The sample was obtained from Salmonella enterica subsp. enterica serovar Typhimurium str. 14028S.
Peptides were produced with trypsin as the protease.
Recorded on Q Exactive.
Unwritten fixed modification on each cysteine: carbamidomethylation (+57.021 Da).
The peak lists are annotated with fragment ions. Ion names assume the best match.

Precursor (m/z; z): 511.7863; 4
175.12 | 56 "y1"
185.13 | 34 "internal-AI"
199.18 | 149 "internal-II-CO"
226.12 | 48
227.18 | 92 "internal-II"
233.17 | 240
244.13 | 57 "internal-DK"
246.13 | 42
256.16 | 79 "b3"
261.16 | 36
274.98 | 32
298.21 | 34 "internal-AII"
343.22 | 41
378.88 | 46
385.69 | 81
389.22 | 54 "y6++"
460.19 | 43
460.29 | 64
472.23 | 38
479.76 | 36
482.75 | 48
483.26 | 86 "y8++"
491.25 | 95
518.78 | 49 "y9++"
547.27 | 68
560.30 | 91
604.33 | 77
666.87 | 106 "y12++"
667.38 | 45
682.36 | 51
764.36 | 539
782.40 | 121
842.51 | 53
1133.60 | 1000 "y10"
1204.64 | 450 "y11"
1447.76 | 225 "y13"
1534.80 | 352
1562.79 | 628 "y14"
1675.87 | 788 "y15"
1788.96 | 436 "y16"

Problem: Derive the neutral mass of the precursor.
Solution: Neutral mass = 4 × (m/z − 1.00728) = 2043.116 Da.

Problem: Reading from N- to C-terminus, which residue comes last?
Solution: R (arginine).

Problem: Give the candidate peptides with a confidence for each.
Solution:
* AAIILDDKAPASTPSVYRR (firm, 99%)